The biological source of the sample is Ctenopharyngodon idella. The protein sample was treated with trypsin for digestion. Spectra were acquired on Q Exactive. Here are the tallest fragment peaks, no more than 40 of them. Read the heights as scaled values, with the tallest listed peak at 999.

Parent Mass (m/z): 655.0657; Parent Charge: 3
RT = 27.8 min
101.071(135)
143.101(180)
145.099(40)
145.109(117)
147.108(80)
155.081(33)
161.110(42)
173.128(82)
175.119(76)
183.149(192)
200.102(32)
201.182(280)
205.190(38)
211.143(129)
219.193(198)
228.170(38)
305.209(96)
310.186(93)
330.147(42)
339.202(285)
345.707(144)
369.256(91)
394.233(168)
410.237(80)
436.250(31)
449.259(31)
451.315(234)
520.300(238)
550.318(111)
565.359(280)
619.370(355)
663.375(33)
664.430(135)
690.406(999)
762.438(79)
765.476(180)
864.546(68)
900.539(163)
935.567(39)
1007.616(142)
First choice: (+304.21)-SGAVAPIQAVTVNK(+304.21) (secure)
Backbone bonds with an ion: 11 of 13
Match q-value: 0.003
Source protein: Keratin-like protein (C1KH73)
Species: Ctenopharyngodon idella
Peak assignments: 101.071 is imm Q | 183.149 is internal PI-CO | 200.102 is internal QA | 211.143 is internal PI | 305.209 is cleaved tag | 339.202 is internal PIQ | 410.237 is internal APIQ | 449.259 is b2 | 451.315 is y1 | 520.300 is b3 | 565.359 is y2 | 619.370 is b4 | 664.430 is y3 | 690.406 is b5 | 765.476 is y4 | 864.546 is y5 | 900.539 is b7 | 935.567 is y6